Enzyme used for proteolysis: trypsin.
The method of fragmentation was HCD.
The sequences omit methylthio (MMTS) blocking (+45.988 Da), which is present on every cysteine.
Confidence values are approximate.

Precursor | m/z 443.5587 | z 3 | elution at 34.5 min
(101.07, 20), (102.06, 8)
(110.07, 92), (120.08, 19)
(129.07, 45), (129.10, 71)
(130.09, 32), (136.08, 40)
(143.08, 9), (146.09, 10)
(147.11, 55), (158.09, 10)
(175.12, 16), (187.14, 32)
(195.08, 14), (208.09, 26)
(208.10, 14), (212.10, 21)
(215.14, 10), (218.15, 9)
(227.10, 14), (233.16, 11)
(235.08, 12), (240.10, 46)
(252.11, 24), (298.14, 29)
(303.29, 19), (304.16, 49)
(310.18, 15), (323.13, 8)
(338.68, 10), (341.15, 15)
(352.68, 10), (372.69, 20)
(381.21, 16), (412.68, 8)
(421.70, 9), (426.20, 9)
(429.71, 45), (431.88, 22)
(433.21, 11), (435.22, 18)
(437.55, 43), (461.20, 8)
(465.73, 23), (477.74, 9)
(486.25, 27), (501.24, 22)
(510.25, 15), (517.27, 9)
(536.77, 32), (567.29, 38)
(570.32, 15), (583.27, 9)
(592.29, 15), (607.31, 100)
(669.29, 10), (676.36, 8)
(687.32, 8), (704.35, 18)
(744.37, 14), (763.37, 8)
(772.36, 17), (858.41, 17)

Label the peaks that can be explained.
101.07  a1+
102.06  imm(E)
110.07  imm(H)
129.10  y1-H2O+
130.09  y1-NH3+
136.08  imm(Y)
147.11  y1+
187.14  int. TL-CO
215.14  int. TL
227.10  int. PE
240.10  b2-NH3+
252.11  int. NH
298.14  int. PEA
304.16  y5++
310.18  y2+
341.15  b3-NH3+
352.68  b6-H2O++
372.69  y6++
381.21  y3+
429.71  y7++
437.55  p-H2O+++
461.20  int. PEAY
465.73  b8-H2O++
477.74  y8-NH3++
486.25  y8++
501.24  b9-H2O++
510.25  y4+
536.77  y9++
567.29  b5-H2O+
583.27  b10-NH3++
592.29  y10-NH3++
607.31  y5+
704.35  b6-H2O+
744.37  y6+
858.41  y7+

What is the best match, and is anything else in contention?
QQTLNHPEAYK
Est. probability: 99%
Not ruled out: none in contention

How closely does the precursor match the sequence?
Compared with the calculated m/z (443.5580), the error amounts to +1.7 ppm.

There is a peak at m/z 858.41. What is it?
The identity of the m/z 858.41 peak is y7+: the last 7 residues (NHPEAYK), charge 1+.